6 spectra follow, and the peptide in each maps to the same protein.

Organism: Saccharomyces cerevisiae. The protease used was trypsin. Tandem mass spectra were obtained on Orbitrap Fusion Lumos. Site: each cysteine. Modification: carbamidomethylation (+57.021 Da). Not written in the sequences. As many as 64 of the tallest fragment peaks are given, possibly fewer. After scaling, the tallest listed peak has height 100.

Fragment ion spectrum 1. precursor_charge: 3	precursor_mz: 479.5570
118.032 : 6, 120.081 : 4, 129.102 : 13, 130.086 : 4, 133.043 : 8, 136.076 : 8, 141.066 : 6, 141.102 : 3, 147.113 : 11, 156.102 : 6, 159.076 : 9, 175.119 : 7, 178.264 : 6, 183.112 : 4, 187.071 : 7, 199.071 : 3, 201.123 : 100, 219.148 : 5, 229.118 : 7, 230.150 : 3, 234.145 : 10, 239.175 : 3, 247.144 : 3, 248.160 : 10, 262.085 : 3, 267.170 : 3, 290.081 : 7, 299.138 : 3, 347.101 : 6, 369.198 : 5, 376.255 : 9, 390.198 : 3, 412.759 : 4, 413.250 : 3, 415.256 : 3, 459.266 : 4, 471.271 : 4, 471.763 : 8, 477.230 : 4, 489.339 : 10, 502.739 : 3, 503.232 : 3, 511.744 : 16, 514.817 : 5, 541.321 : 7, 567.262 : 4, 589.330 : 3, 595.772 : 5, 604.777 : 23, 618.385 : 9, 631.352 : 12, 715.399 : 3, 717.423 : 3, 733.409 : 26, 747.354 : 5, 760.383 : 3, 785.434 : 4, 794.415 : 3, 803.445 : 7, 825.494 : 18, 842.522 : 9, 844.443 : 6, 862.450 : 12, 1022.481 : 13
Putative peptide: DIGECEN[+0.9840]EIKTK (99%)
Assignments:
a(2)	201.12
y(6)	733.41
y(10)++	604.78
y(8)++	511.74
y(1)-H2O	129.10
y(8)	1022.48
y(7)	862.45
y(1)	147.11
y(2)	248.16
y(4)	489.34
y(5)	618.39
int GE-CO	159.08
y(3)	376.26
immonium C(cam)	133.04
int EC	290.08
int GE	187.07
b(2)	229.12
int GEC	347.10
y(7)-H2O	844.44
y(10)-H2O++	595.77
y(9)-H2O++	567.26
y(1)-NH3	130.09
y(8)-H2O++	502.74
y(6)-H2O	715.40
int EC-CO	262.09
y(8)-NH3++	503.23
y(2)-H2O	230.15

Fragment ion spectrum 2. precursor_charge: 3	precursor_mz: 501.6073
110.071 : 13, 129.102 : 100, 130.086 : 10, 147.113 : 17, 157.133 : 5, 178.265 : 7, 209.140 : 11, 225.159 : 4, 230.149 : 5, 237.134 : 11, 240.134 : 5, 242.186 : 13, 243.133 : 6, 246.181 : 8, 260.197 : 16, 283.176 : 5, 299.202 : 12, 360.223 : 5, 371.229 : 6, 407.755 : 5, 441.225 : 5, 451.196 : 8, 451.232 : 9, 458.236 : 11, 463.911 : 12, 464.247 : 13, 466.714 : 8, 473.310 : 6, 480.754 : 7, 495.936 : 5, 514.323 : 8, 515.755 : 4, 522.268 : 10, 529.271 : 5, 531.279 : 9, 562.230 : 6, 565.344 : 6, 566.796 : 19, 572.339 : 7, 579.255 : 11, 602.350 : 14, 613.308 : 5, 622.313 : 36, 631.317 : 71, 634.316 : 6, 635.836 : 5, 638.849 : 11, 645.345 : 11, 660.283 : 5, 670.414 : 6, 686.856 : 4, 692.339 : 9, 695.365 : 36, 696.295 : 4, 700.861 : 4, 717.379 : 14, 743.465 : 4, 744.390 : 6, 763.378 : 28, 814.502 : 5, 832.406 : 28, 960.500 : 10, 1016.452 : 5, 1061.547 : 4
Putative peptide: LKEATKDN[+0.9840]ELNVK (99%)
Assignments:
y(1)-H2O	129.10
y(11)++	631.32
y(11)-H2O++	622.31
y(12)++	695.37
y(7)	832.41
y(10)++	566.80
y(1)	147.11
y(6)	717.38
y(5)	602.35
y(12)+++ isotope	464.25
b(2)	242.19
y(12)+++	463.91
y(9)-H2O++	522.27
y(1)-NH3	130.09
y(8)	960.50
y(9)++	531.28
b(8)++	451.23
y(2)	246.18
y(8)++	480.75
b(3)	371.23
y(4)	473.31
int EL	243.13
int TK	230.15
precursor-NH3+++	495.94
y(3)	360.22
y(12)-NH3++	686.86
y(9)	1061.55
b(2)-NH3	225.16
b(9)++	515.76

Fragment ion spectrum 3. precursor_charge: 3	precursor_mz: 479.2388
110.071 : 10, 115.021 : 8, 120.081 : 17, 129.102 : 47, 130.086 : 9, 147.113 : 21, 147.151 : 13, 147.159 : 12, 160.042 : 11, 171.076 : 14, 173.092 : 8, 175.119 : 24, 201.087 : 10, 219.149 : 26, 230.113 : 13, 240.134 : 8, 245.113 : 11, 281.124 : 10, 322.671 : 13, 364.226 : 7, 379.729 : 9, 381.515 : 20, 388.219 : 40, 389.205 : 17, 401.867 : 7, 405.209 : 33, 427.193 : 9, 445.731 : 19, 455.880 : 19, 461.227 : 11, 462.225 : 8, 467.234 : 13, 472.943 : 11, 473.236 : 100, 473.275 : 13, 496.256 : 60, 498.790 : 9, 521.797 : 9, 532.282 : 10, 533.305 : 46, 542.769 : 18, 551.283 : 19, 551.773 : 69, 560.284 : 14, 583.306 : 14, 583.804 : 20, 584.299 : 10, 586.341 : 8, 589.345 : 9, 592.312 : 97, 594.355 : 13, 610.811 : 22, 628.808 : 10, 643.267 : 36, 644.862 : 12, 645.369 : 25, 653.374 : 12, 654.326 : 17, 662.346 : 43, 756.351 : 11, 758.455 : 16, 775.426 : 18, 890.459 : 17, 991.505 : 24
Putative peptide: QSTQTDLEKTER (99%)
Assignments:
precursor-H2O+++	473.24
y(9)-NH3++	551.77
y(8)++	496.26
y(4)	533.31
y(5)	662.35
y(6)++	388.22
b(6)-H2O	643.27
y(3)	405.21
y(1)	175.12
y(8)	991.51
y(10)++	610.81
y(9)-H2O++	551.28
y(7)++	445.73
y(6)	775.43
y(7)	890.46
y(11)++	654.33
y(9)++	560.28
int TQ	230.11
y(5)-H2O++	322.67
b(7)-H2O	756.35
b(4)-H2O	427.19

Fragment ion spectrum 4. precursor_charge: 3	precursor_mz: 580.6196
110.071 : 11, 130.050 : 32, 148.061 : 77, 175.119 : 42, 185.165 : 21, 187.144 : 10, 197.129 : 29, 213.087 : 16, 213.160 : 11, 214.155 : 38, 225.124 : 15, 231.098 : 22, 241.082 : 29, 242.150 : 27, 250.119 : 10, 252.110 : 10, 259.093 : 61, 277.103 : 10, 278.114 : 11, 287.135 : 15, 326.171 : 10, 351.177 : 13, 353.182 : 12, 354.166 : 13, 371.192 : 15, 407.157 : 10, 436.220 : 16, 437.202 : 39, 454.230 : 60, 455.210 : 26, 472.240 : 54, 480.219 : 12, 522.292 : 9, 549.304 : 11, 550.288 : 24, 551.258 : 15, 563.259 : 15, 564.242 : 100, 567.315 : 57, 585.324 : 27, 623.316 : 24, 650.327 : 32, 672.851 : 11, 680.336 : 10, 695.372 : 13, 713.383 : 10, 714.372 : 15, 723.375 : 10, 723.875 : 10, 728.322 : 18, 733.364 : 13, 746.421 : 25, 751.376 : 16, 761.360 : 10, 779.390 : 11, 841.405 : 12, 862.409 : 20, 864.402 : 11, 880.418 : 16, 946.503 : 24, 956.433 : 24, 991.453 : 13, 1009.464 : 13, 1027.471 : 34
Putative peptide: QIETIQADLNHVTEE (99%)
Assignments:
y(1)	148.06
y(2)-H2O	259.09
b(4)-H2O	454.23
b(5)-H2O	567.32
b(4)	472.24
a(2)	214.16
y(9)	1027.47
y(1)-H2O	130.05
b(2)	242.15
b(5)	585.32
b(4)-NH3	455.21
y(8)	956.43
b(11)-H2O++	623.32
int ET	231.10
y(6)	728.32
int ET-H2O	213.09
b(3)	371.19
b(2)-NH3	225.12
b(3)-NH3	354.17
y(9)-H2O	1009.46
int NHV	351.18
b(6)-H2O	695.37
b(3)-H2O	353.18
y(7)	841.41
int DLNH	480.22
immonium H	110.07
b(12)-H2O++	672.85
b(13)-H2O++ isotope	723.88
b(6)	713.38
y(2)	277.10
int NH	252.11
b(13)-H2O++	723.38

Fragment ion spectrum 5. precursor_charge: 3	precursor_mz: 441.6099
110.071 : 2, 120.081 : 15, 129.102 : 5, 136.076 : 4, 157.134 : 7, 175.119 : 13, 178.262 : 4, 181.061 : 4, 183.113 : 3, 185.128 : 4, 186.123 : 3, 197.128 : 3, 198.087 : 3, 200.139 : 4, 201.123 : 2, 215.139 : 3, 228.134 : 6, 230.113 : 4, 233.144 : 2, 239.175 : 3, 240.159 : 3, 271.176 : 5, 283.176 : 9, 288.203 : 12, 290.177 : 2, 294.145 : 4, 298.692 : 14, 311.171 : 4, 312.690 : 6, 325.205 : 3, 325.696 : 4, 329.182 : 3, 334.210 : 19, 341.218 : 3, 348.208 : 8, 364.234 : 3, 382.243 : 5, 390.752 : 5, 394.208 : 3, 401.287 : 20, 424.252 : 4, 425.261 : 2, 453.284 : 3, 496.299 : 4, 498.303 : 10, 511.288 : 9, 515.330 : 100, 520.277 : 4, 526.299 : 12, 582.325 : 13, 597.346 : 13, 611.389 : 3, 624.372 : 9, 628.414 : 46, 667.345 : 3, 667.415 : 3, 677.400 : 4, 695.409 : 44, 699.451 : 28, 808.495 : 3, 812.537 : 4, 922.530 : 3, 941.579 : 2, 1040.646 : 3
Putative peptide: PGKVELAINLIR (99%)
Assignments:
y(4)	515.33
y(5)	628.41
b(7)	695.41
y(6)	699.45
y(3)	401.29
y(1)	175.12
y(2)	288.20
y(4)-NH3	498.30
b(3)	283.18
b(5)	511.29
b(6)	624.37
b(7)++	348.21
int LA-CO	157.13
int IN	228.13
b(6)++	312.69
b(4)	382.24
y(2)-NH3	271.18
int LA	185.13
int IN-CO	200.14
y(7)	812.54
b(7)-H2O	677.40
int INL	341.22
a(7)	667.42
y(9)	1040.65
b(8)	808.50
b(4)-H2O	364.23
y(5)-NH3	611.39
int GK	186.12
b(4)-NH3++	183.11
b(9)	922.53
y(8)	941.58

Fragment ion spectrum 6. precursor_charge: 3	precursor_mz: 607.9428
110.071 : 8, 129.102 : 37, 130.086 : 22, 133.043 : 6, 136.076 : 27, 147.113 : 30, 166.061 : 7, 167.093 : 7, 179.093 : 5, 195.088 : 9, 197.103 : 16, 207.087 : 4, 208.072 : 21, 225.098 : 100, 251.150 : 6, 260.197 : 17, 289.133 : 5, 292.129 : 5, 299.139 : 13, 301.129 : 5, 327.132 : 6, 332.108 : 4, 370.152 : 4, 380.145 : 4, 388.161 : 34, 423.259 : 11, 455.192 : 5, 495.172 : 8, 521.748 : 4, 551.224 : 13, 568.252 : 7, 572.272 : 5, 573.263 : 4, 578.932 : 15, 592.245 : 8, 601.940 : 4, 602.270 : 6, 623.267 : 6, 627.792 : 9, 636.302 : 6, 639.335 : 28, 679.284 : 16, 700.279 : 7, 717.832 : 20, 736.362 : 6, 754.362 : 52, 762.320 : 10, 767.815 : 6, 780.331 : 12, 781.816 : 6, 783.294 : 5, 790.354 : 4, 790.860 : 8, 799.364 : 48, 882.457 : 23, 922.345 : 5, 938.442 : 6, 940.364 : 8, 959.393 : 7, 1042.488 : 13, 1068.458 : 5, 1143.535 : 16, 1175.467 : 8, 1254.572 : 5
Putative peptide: SHYYQTCKN[+0.9840]SEYLK (99%)
Assignments:
b(2)	225.10
y(6)	754.36
y(12)++	799.36
y(1)-H2O	129.10
b(3)	388.16
y(1)	147.11
y(5)	639.34
immonium Y	136.08
y(7)	882.46
y(1)-NH3	130.09
y(11)++	717.83
y(2)	260.20
b(5)	679.28
y(9)	1143.54
a(2)	197.10
y(13)+++	578.93
y(8)	1042.49
int YY-CO	299.14
b(4)	551.22
b(6)	780.33
y(3)	423.26
b(6)-H2O	762.32
y(10)-NH3++	627.79
b(7)	940.36
immonium H	110.07
int N[+0.9840]SEY	495.17
b(9)++	592.25
y(12)-H2O++ isotope	790.86
b(11)++	700.28
immonium C(cam)	133.04
b(12)++	781.82
precursor-NH3+++	602.27
int YY	327.13
y(10)++	636.30
b(8)	1068.46
y(9)++	572.27
b(7)-H2O	922.35
y(10)-NH3	1254.57
int CK	289.13
int YQ	292.13
int YYQ	455.19
int HY	301.13
int N[+0.9840]SE	332.11
y(12)-H2O++	790.35
b(2)-H2O	207.09
precursor-H2O+++	601.94
b(3)-H2O	370.15
y(8)++	521.75
int SEY	380.15

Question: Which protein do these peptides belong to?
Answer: Structural maintenance of chromosomes protein 2 (SMC2, P38989).

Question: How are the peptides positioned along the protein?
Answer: QSTQTDLEKTER (221-232), LKEATKDNELNVK (438-450), SHYYQTCKNSEYLK (488-501), PGKVELAINLIR (602-613), QIETIQADLNHVTEE (689-703), DIGECENEIKTK (753-764).

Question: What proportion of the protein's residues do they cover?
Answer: The sequence coverage is 78 of 1170 residues, equal to 7%.